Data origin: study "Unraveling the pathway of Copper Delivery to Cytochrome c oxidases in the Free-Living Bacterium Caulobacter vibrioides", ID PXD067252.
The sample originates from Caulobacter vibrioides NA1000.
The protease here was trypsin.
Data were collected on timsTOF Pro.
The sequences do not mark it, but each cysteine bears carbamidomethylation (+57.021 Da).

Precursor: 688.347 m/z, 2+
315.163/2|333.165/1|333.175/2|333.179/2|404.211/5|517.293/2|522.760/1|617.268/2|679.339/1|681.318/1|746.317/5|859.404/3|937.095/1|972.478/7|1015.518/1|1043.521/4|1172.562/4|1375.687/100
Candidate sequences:
1. DGAVDGTVRTAEGK	60%
Precursor neutral mass: 1374.679 Da
Annotation: 315.163: y3-H2O, 333.179: y3, 404.211: y4, 679.339: prec-H2O++, 972.478: b10, 1015.518: y10-H2O, 1043.521: b11, 1172.562: b12, 1375.687: prec